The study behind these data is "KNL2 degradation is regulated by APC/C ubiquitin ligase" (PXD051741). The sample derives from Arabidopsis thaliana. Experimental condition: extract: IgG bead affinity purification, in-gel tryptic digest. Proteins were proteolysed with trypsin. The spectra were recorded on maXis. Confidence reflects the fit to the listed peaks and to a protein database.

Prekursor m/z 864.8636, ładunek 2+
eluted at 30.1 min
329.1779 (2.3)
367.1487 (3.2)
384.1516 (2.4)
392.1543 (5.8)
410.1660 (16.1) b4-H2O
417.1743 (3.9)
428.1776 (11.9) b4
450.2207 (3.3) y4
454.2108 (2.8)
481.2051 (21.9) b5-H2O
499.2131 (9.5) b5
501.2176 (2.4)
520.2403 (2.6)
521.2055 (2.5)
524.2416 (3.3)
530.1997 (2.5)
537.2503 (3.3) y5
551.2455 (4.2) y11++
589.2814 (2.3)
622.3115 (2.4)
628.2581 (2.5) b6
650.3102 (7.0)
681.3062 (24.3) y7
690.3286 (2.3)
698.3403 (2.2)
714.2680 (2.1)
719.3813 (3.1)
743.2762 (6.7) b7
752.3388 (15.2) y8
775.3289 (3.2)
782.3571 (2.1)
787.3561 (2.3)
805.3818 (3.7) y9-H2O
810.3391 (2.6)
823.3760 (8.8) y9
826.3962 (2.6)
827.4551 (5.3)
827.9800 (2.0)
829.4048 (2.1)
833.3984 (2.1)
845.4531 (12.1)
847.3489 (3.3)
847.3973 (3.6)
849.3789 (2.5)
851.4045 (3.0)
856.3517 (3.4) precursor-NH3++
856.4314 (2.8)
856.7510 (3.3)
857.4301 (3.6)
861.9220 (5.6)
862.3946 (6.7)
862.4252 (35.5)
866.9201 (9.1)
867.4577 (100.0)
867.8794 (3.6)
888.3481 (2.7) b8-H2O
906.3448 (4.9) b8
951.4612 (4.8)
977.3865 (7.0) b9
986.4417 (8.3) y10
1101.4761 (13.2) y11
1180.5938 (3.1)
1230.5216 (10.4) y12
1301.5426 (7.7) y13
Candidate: [Gln->pyro-Glu]-QNTTAEDYAAGSSESSK - very strong
Molecular formula: C69H105N19O33 | Share of listed intensity explained: 40% | Bond coverage: 9 of 16 | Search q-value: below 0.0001 | Measured neutral mass: 1727.713 Da | Order taken from the database: Q1-T4, G11-S12, E14-K17